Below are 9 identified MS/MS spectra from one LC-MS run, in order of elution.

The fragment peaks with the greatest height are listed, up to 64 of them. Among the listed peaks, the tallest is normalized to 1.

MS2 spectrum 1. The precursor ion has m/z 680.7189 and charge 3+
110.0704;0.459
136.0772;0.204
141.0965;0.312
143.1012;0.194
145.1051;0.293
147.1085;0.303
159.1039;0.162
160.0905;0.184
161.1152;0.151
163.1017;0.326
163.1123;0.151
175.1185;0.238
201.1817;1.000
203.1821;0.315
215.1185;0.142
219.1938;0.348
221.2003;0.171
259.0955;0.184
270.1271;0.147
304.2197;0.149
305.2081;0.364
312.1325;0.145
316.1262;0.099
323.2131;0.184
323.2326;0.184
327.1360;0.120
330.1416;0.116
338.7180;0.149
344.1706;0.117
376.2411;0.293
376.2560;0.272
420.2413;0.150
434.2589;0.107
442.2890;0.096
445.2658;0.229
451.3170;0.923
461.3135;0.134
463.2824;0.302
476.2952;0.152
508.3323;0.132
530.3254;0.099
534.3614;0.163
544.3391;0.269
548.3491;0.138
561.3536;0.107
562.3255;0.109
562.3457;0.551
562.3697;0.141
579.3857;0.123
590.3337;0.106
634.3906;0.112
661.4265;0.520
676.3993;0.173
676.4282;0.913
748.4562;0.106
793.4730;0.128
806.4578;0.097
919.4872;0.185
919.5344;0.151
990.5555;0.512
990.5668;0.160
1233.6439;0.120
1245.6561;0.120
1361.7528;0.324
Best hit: (itraq8)-ASVVSGNASSSLPQK(itraq8)
Chance of being right: 0.99
Modified residues: an iTRAQ 8-plex tag on the N-terminus and an iTRAQ 8-plex tag on K15
Cleavages seen: 9 of 14
Residues whose order the peaks leave open: G6-A8, S9-L12
Fragment annotation:
110.0704;0.459 <?>
136.0772;0.204 <?>
141.0965;0.312 <?>
143.1012;0.194 <?>
145.1051;0.293 <?>
147.1085;0.303 <?>
159.1039;0.162 <?>
160.0905;0.184 <?>
161.1152;0.151 <?>
163.1017;0.326 <?>
163.1123;0.151 <?>
175.1185;0.238 <?>
201.1817;1.000 <?>
203.1821;0.315 <?>
215.1185;0.142 <?>
219.1938;0.348 <?>
221.2003;0.171 <?>
259.0955;0.184 <?>
270.1271;0.147 <?>
304.2197;0.149 <?>
305.2081;0.364 <?>
312.1325;0.145 <?>
316.1262;0.099 <?>
323.2131;0.184 <?>
323.2326;0.184 <?>
327.1360;0.120 <?>
330.1416;0.116 <internal SGNA>
338.7180;0.149 <y3++>
344.1706;0.117 <?>
376.2411;0.293 <?>
376.2560;0.272 <b1+>
420.2413;0.150 <?>
434.2589;0.107 <?>
442.2890;0.096 <?>
445.2658;0.229 <b2-H2O+>
451.3170;0.923 <y1+>
461.3135;0.134 <?>
463.2824;0.302 <b2+>
476.2952;0.152 <?>
508.3323;0.132 <?>
530.3254;0.099 <?>
534.3614;0.163 <a3+>
544.3391;0.269 <b3-H2O+>
548.3491;0.138 <?>
561.3536;0.107 <?>
562.3255;0.109 <?>
562.3457;0.551 <b3+>
562.3697;0.141 <?>
579.3857;0.123 <y2+>
590.3337;0.106 <?>
634.3906;0.112 <?>
661.4265;0.520 <b4+>
676.3993;0.173 <?>
676.4282;0.913 <y3+>
748.4562;0.106 <b5+>
793.4730;0.128 <?>
806.4578;0.097 <?>
919.4872;0.185 <?>
919.5344;0.151 <?>
990.5555;0.512 <b8+>
990.5668;0.160 <?>
1233.6439;0.120 <b11-H2O+>
1245.6561;0.120 <?>
1361.7528;0.324 <y11-H2O+>

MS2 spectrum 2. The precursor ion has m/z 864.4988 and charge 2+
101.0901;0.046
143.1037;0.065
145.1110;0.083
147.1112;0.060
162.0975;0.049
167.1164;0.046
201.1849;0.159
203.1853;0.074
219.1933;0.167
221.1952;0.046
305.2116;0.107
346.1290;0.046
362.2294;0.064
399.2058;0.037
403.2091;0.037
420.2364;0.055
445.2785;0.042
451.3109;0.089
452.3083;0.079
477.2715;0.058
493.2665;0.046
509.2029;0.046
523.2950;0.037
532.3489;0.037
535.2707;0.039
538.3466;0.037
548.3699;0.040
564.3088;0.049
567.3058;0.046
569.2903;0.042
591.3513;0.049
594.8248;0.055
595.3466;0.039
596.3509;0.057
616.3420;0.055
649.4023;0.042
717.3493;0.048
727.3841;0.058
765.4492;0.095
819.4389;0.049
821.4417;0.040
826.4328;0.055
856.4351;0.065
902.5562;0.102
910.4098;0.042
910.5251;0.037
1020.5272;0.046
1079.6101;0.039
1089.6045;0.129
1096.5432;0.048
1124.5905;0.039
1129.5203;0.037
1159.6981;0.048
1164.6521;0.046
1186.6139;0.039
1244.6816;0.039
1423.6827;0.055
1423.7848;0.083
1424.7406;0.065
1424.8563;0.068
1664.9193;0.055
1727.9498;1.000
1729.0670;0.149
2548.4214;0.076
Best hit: (itraq8)-GMAYVHGLGLIHR
Chance of being right: 0.90
Modified residues: an iTRAQ 8-plex tag on the N-terminus
Cleavages seen: 8 of 12
Residues whose order the peaks leave open: H6-G7, L10-R13
Fragment annotation:
101.0901;0.046 <?>
143.1037;0.065 <?>
145.1110;0.083 <?>
147.1112;0.060 <?>
162.0975;0.049 <?>
167.1164;0.046 <?>
201.1849;0.159 <?>
203.1853;0.074 <?>
219.1933;0.167 <?>
221.1952;0.046 <?>
305.2116;0.107 <tag ion>
346.1290;0.046 <?>
362.2294;0.064 <b1+>
399.2058;0.037 <?>
403.2091;0.037 <?>
420.2364;0.055 <?>
445.2785;0.042 <?>
451.3109;0.089 <?>
452.3083;0.079 <?>
477.2715;0.058 <?>
493.2665;0.046 <b2+>
509.2029;0.046 <?>
523.2950;0.037 <?>
532.3489;0.037 <?>
535.2707;0.039 <?>
538.3466;0.037 <y4+>
548.3699;0.040 <?>
564.3088;0.049 <b3+>
567.3058;0.046 <b8++>
569.2903;0.042 <?>
591.3513;0.049 <?>
594.8248;0.055 <?>
595.3466;0.039 <?>
596.3509;0.057 <?>
616.3420;0.055 <?>
649.4023;0.042 <?>
717.3493;0.048 <?>
727.3841;0.058 <b4+>
765.4492;0.095 <?>
819.4389;0.049 <?>
821.4417;0.040 <?>
826.4328;0.055 <b5+>
856.4351;0.065 <?>
902.5562;0.102 <?>
910.4098;0.042 <?>
910.5251;0.037 <?>
1020.5272;0.046 <b7+>
1079.6101;0.039 <?>
1089.6045;0.129 <?>
1096.5432;0.048 <?>
1124.5905;0.039 <?>
1129.5203;0.037 <?>
1159.6981;0.048 <?>
1164.6521;0.046 <y10+>
1186.6139;0.039 <?>
1244.6816;0.039 <?>
1423.6827;0.055 <?>
1423.7848;0.083 <?>
1424.7406;0.065 <?>
1424.8563;0.068 <?>
1664.9193;0.055 <?>
1727.9498;1.000 <parent+>
1729.0670;0.149 <?>
2548.4214;0.076 <?>

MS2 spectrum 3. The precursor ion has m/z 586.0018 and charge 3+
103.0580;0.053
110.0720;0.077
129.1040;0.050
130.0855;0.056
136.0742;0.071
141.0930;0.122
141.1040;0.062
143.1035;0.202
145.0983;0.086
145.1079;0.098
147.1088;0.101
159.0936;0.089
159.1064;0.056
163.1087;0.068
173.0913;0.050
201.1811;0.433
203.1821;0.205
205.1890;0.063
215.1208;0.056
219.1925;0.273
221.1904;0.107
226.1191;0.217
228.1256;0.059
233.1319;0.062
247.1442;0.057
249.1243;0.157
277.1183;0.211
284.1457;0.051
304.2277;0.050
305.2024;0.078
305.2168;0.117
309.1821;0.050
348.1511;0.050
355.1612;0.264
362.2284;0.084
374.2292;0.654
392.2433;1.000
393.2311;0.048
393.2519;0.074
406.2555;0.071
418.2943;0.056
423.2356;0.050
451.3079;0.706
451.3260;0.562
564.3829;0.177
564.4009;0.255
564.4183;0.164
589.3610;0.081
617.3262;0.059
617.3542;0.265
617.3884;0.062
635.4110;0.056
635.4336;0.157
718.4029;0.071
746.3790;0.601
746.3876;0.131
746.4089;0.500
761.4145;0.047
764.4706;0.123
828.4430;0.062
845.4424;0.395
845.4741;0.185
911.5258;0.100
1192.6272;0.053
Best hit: (itraq8)-SPQEVFEALK(itraq8)
Chance of being right: 0.99
Modified residues: an iTRAQ 8-plex tag on the N-terminus and an iTRAQ 8-plex tag on K10
Cleavages seen: 8 of 9
Residues whose order the peaks leave open: P2-Q3
Fragment annotation:
103.0580;0.053 <?>
110.0720;0.077 <?>
129.1040;0.050 <?>
130.0855;0.056 <?>
136.0742;0.071 <?>
141.0930;0.122 <?>
141.1040;0.062 <?>
143.1035;0.202 <?>
145.0983;0.086 <?>
145.1079;0.098 <?>
147.1088;0.101 <?>
159.0936;0.089 <?>
159.1064;0.056 <?>
163.1087;0.068 <?>
173.0913;0.050 <?>
201.1811;0.433 <?>
203.1821;0.205 <?>
205.1890;0.063 <?>
215.1208;0.056 <?>
219.1925;0.273 <?>
221.1904;0.107 <?>
226.1191;0.217 <?>
228.1256;0.059 <?>
233.1319;0.062 <?>
247.1442;0.057 <?>
249.1243;0.157 <?>
277.1183;0.211 <?>
284.1457;0.051 <?>
304.2277;0.050 <?>
305.2024;0.078 <?>
305.2168;0.117 <?>
309.1821;0.050 <?>
348.1511;0.050 <?>
355.1612;0.264 <internal PQE>
362.2284;0.084 <?>
374.2292;0.654 <y4-NH3++>
392.2433;1.000 <b1+>
393.2311;0.048 <?>
393.2519;0.074 <?>
406.2555;0.071 <?>
418.2943;0.056 <?>
423.2356;0.050 <?>
451.3079;0.706 <?>
451.3260;0.562 <y1+>
564.3829;0.177 <?>
564.4009;0.255 <y2+>
564.4183;0.164 <?>
589.3610;0.081 <a3+>
617.3262;0.059 <?>
617.3542;0.265 <b3+>
617.3884;0.062 <?>
635.4110;0.056 <?>
635.4336;0.157 <y3+>
718.4029;0.071 <a4+>
746.3790;0.601 <?>
746.3876;0.131 <?>
746.4089;0.500 <b4+>
761.4145;0.047 <?>
764.4706;0.123 <y4+>
828.4430;0.062 <b5-NH3+>
845.4424;0.395 <?>
845.4741;0.185 <b5+>
911.5258;0.100 <?>
1192.6272;0.053 <b8+>

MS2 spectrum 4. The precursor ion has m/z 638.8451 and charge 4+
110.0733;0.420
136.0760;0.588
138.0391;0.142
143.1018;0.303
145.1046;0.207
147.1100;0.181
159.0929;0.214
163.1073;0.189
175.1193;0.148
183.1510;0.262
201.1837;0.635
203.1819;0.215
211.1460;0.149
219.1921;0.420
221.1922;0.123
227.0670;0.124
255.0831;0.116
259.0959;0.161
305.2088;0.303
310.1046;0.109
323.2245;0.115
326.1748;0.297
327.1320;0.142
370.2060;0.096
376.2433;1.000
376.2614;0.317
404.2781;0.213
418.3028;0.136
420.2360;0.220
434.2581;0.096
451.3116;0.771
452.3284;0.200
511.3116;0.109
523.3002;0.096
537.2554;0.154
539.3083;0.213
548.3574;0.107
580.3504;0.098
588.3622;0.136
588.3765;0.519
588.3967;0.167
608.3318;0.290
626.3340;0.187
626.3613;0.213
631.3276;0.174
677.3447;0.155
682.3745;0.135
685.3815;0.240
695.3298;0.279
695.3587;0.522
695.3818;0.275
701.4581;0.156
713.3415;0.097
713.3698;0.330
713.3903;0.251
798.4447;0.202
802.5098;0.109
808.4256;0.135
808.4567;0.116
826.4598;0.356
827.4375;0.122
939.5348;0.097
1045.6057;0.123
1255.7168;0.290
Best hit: (itraq8)-AYSSLLEDNPLDQTIHK(itraq8)
Chance of being right: 0.99
Modified residues: an iTRAQ 8-plex tag on the N-terminus and an iTRAQ 8-plex tag on K17
Cleavages seen: 13 of 16
Residues whose order the peaks leave open: E7-D8, P10-L11, D12-Q13
Fragment annotation:
110.0733;0.420 <Imm-H>
136.0760;0.588 <Imm-Y>
138.0391;0.142 <?>
143.1018;0.303 <?>
145.1046;0.207 <?>
147.1100;0.181 <?>
159.0929;0.214 <?>
163.1073;0.189 <?>
175.1193;0.148 <?>
183.1510;0.262 <?>
201.1837;0.635 <?>
203.1819;0.215 <?>
211.1460;0.149 <?>
219.1921;0.420 <?>
221.1922;0.123 <?>
227.0670;0.124 <?>
255.0831;0.116 <?>
259.0959;0.161 <?>
305.2088;0.303 <tag ion>
310.1046;0.109 <?>
323.2245;0.115 <?>
326.1748;0.297 <?>
327.1320;0.142 <?>
370.2060;0.096 <?>
376.2433;1.000 <b1+>
376.2614;0.317 <?>
404.2781;0.213 <?>
418.3028;0.136 <?>
420.2360;0.220 <?>
434.2581;0.096 <?>
451.3116;0.771 <y1+>
452.3284;0.200 <?>
511.3116;0.109 <a2+>
523.3002;0.096 <y6++>
537.2554;0.154 <?>
539.3083;0.213 <b2+>
548.3574;0.107 <?>
580.3504;0.098 <?>
588.3622;0.136 <?>
588.3765;0.519 <y2+>
588.3967;0.167 <?>
608.3318;0.290 <b3-H2O+>
626.3340;0.187 <b3+>
626.3613;0.213 <?>
631.3276;0.174 <?>
677.3447;0.155 <?>
682.3745;0.135 <?>
685.3815;0.240 <y9++>
695.3298;0.279 <?>
695.3587;0.522 <b4-H2O+>
695.3818;0.275 <?>
701.4581;0.156 <y3+>
713.3415;0.097 <?>
713.3698;0.330 <b4+>
713.3903;0.251 <?>
798.4447;0.202 <?>
802.5098;0.109 <y4+>
808.4256;0.135 <?>
808.4567;0.116 <b5-H2O+>
826.4598;0.356 <b5+>
827.4375;0.122 <?>
939.5348;0.097 <b6+>
1045.6057;0.123 <y6+>
1255.7168;0.290 <y8+>

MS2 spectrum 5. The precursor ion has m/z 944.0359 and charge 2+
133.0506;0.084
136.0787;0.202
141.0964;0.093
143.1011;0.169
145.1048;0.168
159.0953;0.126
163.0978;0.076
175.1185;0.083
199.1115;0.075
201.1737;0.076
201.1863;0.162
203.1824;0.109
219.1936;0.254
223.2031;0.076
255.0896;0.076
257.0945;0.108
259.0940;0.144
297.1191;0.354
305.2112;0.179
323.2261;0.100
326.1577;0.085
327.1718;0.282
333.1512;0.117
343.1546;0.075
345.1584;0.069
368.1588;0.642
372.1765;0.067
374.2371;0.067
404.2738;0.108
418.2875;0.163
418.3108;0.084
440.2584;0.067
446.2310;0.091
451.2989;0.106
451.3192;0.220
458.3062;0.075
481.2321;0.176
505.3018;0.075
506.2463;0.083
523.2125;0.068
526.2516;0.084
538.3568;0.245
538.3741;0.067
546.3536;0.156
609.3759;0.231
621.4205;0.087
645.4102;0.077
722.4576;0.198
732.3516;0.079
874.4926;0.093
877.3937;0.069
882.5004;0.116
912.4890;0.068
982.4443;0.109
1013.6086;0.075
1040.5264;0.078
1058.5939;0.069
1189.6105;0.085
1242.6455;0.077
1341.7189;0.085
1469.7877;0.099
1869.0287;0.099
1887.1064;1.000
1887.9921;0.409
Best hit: (itraq8)-LQVNDIALEELAVR
Chance of being right: 0.90
Modified residues: an iTRAQ 8-plex tag on the N-terminus
Cleavages seen: 7 of 13
Residues whose order the peaks leave open: N4-D5, I6-A7, L8-E10, L11-V13
Fragment annotation:
133.0506;0.084 <?>
136.0787;0.202 <?>
141.0964;0.093 <?>
143.1011;0.169 <?>
145.1048;0.168 <?>
159.0953;0.126 <?>
163.0978;0.076 <?>
175.1185;0.083 <y1+>
199.1115;0.075 <?>
201.1737;0.076 <?>
201.1863;0.162 <?>
203.1824;0.109 <?>
219.1936;0.254 <?>
223.2031;0.076 <?>
255.0896;0.076 <?>
257.0945;0.108 <?>
259.0940;0.144 <?>
297.1191;0.354 <?>
305.2112;0.179 <tag ion>
323.2261;0.100 <?>
326.1577;0.085 <?>
327.1718;0.282 <?>
333.1512;0.117 <?>
343.1546;0.075 <?>
345.1584;0.069 <?>
368.1588;0.642 <?>
372.1765;0.067 <?>
374.2371;0.067 <?>
404.2738;0.108 <?>
418.2875;0.163 <b1+>
418.3108;0.084 <?>
440.2584;0.067 <?>
446.2310;0.091 <?>
451.2989;0.106 <?>
451.3192;0.220 <?>
458.3062;0.075 <y4+>
481.2321;0.176 <?>
505.3018;0.075 <?>
506.2463;0.083 <?>
523.2125;0.068 <?>
526.2516;0.084 <?>
538.3568;0.245 <?>
538.3741;0.067 <?>
546.3536;0.156 <b2+>
609.3759;0.231 <?>
621.4205;0.087 <?>
645.4102;0.077 <b3+>
722.4576;0.198 <?>
732.3516;0.079 <?>
874.4926;0.093 <b5+>
877.3937;0.069 <?>
882.5004;0.116 <y8-H2O+>
912.4890;0.068 <?>
982.4443;0.109 <?>
1013.6086;0.075 <y9+>
1040.5264;0.078 <?>
1058.5939;0.069 <b7+>
1189.6105;0.085 <?>
1242.6455;0.077 <y11+>
1341.7189;0.085 <y12+>
1469.7877;0.099 <y13+>
1869.0287;0.099 <?>
1887.1064;1.000 <?>
1887.9921;0.409 <?>

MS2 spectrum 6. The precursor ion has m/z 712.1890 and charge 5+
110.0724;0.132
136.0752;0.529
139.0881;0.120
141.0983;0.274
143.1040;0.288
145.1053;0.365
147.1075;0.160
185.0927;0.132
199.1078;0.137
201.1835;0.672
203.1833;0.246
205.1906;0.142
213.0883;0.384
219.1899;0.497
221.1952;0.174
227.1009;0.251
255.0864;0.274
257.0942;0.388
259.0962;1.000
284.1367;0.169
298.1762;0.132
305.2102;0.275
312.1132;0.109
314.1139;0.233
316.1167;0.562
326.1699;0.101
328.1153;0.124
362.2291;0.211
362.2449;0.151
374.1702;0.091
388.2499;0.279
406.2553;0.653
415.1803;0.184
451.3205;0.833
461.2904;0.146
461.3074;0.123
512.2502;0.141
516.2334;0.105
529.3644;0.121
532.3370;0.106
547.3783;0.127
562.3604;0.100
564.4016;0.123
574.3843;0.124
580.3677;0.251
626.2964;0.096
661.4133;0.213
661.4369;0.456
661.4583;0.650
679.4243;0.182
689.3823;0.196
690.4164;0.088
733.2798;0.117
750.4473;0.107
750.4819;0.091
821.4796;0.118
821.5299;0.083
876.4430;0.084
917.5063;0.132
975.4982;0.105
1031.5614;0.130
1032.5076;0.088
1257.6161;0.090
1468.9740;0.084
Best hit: (itraq8)-TPWIDNPEFEDDPDLYVLK(itraq8)PIK(itraq8)
Chance of being right: 0.90
Modified residues: an iTRAQ 8-plex tag on the N-terminus, an iTRAQ 8-plex tag on K19 and an iTRAQ 8-plex tag on K22
Cleavages seen: 9 of 21
Residues whose order the peaks leave open: P2-W3, I4-D5, P7-L15, Y16-L18
Fragment annotation:
110.0724;0.132 <?>
136.0752;0.529 <Imm-Y>
139.0881;0.120 <?>
141.0983;0.274 <?>
143.1040;0.288 <?>
145.1053;0.365 <?>
147.1075;0.160 <?>
185.0927;0.132 <?>
199.1078;0.137 <?>
201.1835;0.672 <?>
203.1833;0.246 <?>
205.1906;0.142 <?>
213.0883;0.384 <?>
219.1899;0.497 <?>
221.1952;0.174 <?>
227.1009;0.251 <?>
255.0864;0.274 <?>
257.0942;0.388 <?>
259.0962;1.000 <?>
284.1367;0.169 <?>
298.1762;0.132 <?>
305.2102;0.275 <?>
312.1132;0.109 <?>
314.1139;0.233 <?>
316.1167;0.562 <?>
326.1699;0.101 <internal PDL>
328.1153;0.124 <internal DDP>
362.2291;0.211 <?>
362.2449;0.151 <?>
374.1702;0.091 <internal PEF>
388.2499;0.279 <?>
406.2553;0.653 <b1+>
415.1803;0.184 <?>
451.3205;0.833 <y1+>
461.2904;0.146 <?>
461.3074;0.123 <?>
512.2502;0.141 <internal PWID>
516.2334;0.105 <?>
529.3644;0.121 <?>
532.3370;0.106 <?>
547.3783;0.127 <y4++>
562.3604;0.100 <?>
564.4016;0.123 <y2+>
574.3843;0.124 <?>
580.3677;0.251 <?>
626.2964;0.096 <internal PWIDN>
661.4133;0.213 <?>
661.4369;0.456 <?>
661.4583;0.650 <y3+>
679.4243;0.182 <?>
689.3823;0.196 <b3+>
690.4164;0.088 <?>
733.2798;0.117 <?>
750.4473;0.107 <?>
750.4819;0.091 <?>
821.4796;0.118 <?>
821.5299;0.083 <?>
876.4430;0.084 <?>
917.5063;0.132 <b5+>
975.4982;0.105 <?>
1031.5614;0.130 <b6+>
1032.5076;0.088 <?>
1257.6161;0.090 <?>
1468.9740;0.084 <y7+>

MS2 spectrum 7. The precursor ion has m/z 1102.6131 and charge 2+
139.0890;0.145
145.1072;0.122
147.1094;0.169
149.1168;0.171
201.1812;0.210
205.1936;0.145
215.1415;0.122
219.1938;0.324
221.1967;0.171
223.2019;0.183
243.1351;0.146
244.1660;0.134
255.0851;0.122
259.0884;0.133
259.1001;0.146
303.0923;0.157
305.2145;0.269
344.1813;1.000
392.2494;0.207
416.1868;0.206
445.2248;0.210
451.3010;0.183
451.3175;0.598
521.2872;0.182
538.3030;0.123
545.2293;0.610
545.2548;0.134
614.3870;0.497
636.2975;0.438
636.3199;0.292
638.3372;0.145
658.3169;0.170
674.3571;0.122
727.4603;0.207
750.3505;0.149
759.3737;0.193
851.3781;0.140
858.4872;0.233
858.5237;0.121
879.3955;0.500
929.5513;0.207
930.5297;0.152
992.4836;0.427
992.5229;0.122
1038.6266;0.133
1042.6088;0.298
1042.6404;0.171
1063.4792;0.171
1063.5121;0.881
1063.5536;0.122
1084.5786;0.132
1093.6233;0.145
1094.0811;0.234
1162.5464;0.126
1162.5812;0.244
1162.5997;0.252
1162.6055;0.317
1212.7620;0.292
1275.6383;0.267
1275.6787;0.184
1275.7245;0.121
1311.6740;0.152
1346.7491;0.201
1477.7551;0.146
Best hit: (itraq8)-SEDNEIAVIAMLYK(itraq8)
Chance of being right: 0.99
Modified residues: an iTRAQ 8-plex tag on the N-terminus and an iTRAQ 8-plex tag on K14
Cleavages seen: 12 of 13
Residues whose order the peaks leave open: A10-M11
Fragment annotation:
139.0890;0.145 <?>
145.1072;0.122 <?>
147.1094;0.169 <?>
149.1168;0.171 <?>
201.1812;0.210 <?>
205.1936;0.145 <?>
215.1415;0.122 <?>
219.1938;0.324 <?>
221.1967;0.171 <?>
223.2019;0.183 <?>
243.1351;0.146 <?>
244.1660;0.134 <?>
255.0851;0.122 <?>
259.0884;0.133 <?>
259.1001;0.146 <?>
303.0923;0.157 <?>
305.2145;0.269 <tag ion>
344.1813;1.000 <?>
392.2494;0.207 <b1+>
416.1868;0.206 <?>
445.2248;0.210 <?>
451.3010;0.183 <?>
451.3175;0.598 <y1+>
521.2872;0.182 <b2+>
538.3030;0.123 <?>
545.2293;0.610 <?>
545.2548;0.134 <?>
614.3870;0.497 <y2+>
636.2975;0.438 <?>
636.3199;0.292 <b3+>
638.3372;0.145 <?>
658.3169;0.170 <?>
674.3571;0.122 <?>
727.4603;0.207 <y3+>
750.3505;0.149 <b4+>
759.3737;0.193 <?>
851.3781;0.140 <?>
858.4872;0.233 <?>
858.5237;0.121 <?>
879.3955;0.500 <b5+>
929.5513;0.207 <y5+>
930.5297;0.152 <?>
992.4836;0.427 <b6+>
992.5229;0.122 <?>
1038.6266;0.133 <?>
1042.6088;0.298 <?>
1042.6404;0.171 <y6+>
1063.4792;0.171 <?>
1063.5121;0.881 <b7+>
1063.5536;0.122 <?>
1084.5786;0.132 <?>
1093.6233;0.145 <parent-H2O++>
1094.0811;0.234 <parent-NH3++>
1162.5464;0.126 <?>
1162.5812;0.244 <b8+>
1162.5997;0.252 <?>
1162.6055;0.317 <?>
1212.7620;0.292 <?>
1275.6383;0.267 <?>
1275.6787;0.184 <b9+>
1275.7245;0.121 <?>
1311.6740;0.152 <?>
1346.7491;0.201 <?>
1477.7551;0.146 <b11+>

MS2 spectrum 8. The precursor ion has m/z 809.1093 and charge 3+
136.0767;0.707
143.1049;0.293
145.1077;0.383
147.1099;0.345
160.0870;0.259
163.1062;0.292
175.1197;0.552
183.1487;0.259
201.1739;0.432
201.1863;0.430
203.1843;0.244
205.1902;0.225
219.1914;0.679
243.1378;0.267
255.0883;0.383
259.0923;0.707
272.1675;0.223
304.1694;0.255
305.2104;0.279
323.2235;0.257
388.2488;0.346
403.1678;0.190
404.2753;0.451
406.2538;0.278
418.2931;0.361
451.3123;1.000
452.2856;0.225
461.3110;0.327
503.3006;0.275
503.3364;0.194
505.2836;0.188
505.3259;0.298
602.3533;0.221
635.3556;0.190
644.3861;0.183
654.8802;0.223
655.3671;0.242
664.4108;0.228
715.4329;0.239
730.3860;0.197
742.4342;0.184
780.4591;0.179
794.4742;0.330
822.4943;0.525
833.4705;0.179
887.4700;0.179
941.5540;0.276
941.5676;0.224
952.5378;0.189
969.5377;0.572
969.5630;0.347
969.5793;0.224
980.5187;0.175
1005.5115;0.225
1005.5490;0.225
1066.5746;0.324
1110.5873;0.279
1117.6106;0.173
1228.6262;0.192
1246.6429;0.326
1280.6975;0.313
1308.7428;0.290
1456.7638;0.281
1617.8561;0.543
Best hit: (itraq8)-RPTYFPIELC(cam)ELVSLQR
Chance of being right: 0.99
Modified residues: an iTRAQ 8-plex tag on the N-terminus and carbamidomethylation on C10
Cleavages seen: 9 of 16
Residues whose order the peaks leave open: P2-F5, P6-I7, L9-E11, L15-Q16
Fragment annotation:
136.0767;0.707 <Imm-Y>
143.1049;0.293 <?>
145.1077;0.383 <?>
147.1099;0.345 <?>
160.0870;0.259 <?>
163.1062;0.292 <?>
175.1197;0.552 <y1+>
183.1487;0.259 <?>
201.1739;0.432 <?>
201.1863;0.430 <?>
203.1843;0.244 <?>
205.1902;0.225 <?>
219.1914;0.679 <?>
243.1378;0.267 <?>
255.0883;0.383 <?>
259.0923;0.707 <?>
272.1675;0.223 <?>
304.1694;0.255 <?>
305.2104;0.279 <tag ion>
323.2235;0.257 <?>
388.2488;0.346 <?>
403.1678;0.190 <?>
404.2753;0.451 <?>
406.2538;0.278 <?>
418.2931;0.361 <?>
451.3123;1.000 <?>
452.2856;0.225 <?>
461.3110;0.327 <b1+>
503.3006;0.275 <y4+>
503.3364;0.194 <?>
505.2836;0.188 <?>
505.3259;0.298 <?>
602.3533;0.221 <y5+>
635.3556;0.190 <?>
644.3861;0.183 <?>
654.8802;0.223 <?>
655.3671;0.242 <?>
664.4108;0.228 <?>
715.4329;0.239 <y6+>
730.3860;0.197 <?>
742.4342;0.184 <?>
780.4591;0.179 <?>
794.4742;0.330 <?>
822.4943;0.525 <?>
833.4705;0.179 <?>
887.4700;0.179 <?>
941.5540;0.276 <a5+>
941.5676;0.224 <?>
952.5378;0.189 <b5-NH3+>
969.5377;0.572 <b5+>
969.5630;0.347 <?>
969.5793;0.224 <?>
980.5187;0.175 <?>
1005.5115;0.225 <?>
1005.5490;0.225 <b14++>
1066.5746;0.324 <?>
1110.5873;0.279 <?>
1117.6106;0.173 <y9+>
1228.6262;0.192 <y10-H2O+>
1246.6429;0.326 <y10+>
1280.6975;0.313 <?>
1308.7428;0.290 <b8+>
1456.7638;0.281 <y12+>
1617.8561;0.543 <?>

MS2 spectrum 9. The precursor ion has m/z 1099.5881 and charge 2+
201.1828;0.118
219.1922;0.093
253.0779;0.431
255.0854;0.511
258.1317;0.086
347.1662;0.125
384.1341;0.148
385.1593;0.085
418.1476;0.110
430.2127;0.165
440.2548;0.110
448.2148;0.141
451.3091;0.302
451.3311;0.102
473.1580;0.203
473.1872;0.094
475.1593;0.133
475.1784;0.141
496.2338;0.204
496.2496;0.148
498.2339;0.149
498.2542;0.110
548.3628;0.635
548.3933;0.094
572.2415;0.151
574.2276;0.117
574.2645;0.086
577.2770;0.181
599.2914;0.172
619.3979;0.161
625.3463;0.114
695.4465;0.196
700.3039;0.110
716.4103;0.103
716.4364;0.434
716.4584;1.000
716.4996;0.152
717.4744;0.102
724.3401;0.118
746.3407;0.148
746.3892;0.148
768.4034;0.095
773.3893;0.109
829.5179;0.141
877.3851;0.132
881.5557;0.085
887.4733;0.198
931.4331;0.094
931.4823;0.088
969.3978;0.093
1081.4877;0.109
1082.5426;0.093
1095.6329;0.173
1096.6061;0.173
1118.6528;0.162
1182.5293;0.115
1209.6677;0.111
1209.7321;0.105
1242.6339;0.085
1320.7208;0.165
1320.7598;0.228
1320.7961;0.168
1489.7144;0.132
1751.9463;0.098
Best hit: (ac)-GVFTFEDEITSTLPPAK(itraq8)
Chance of being right: 0.90
Modified residues: acetylation on the N-terminus and an iTRAQ 8-plex tag on K17
Cleavages seen: 4 of 16
Residues whose order the peaks leave open: G1-T4, F5-I9, T10-L13, P15-K17
Fragment annotation:
201.1828;0.118 <?>
219.1922;0.093 <?>
253.0779;0.431 <?>
255.0854;0.511 <?>
258.1317;0.086 <?>
347.1662;0.125 <?>
384.1341;0.148 <?>
385.1593;0.085 <?>
418.1476;0.110 <?>
430.2127;0.165 <?>
440.2548;0.110 <?>
448.2148;0.141 <?>
451.3091;0.302 <?>
451.3311;0.102 <?>
473.1580;0.203 <?>
473.1872;0.094 <?>
475.1593;0.133 <?>
475.1784;0.141 <?>
496.2338;0.204 <?>
496.2496;0.148 <?>
498.2339;0.149 <?>
498.2542;0.110 <?>
548.3628;0.635 <?>
548.3933;0.094 <?>
572.2415;0.151 <?>
574.2276;0.117 <?>
574.2645;0.086 <?>
577.2770;0.181 <?>
599.2914;0.172 <?>
619.3979;0.161 <y3+>
625.3463;0.114 <?>
695.4465;0.196 <?>
700.3039;0.110 <?>
716.4103;0.103 <?>
716.4364;0.434 <?>
716.4584;1.000 <y4+>
716.4996;0.152 <?>
717.4744;0.102 <?>
724.3401;0.118 <?>
746.3407;0.148 <?>
746.3892;0.148 <?>
768.4034;0.095 <?>
773.3893;0.109 <?>
829.5179;0.141 <?>
877.3851;0.132 <?>
881.5557;0.085 <?>
887.4733;0.198 <?>
931.4331;0.094 <?>
931.4823;0.088 <?>
969.3978;0.093 <?>
1081.4877;0.109 <?>
1082.5426;0.093 <?>
1095.6329;0.173 <?>
1096.6061;0.173 <?>
1118.6528;0.162 <y8+>
1182.5293;0.115 <?>
1209.6677;0.111 <?>
1209.7321;0.105 <?>
1242.6339;0.085 <?>
1320.7208;0.165 <?>
1320.7598;0.228 <?>
1320.7961;0.168 <?>
1489.7144;0.132 <?>
1751.9463;0.098 <y13+>

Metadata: Sample: Arachis hypogaea. Sample conditions: run type: fraction series; material: shell; extract: high-pH reversed-phase peptide fraction; itraq channels: mixed treatment conditions. Digested with trypsin. Spectra were acquired on TripleTOF 5600.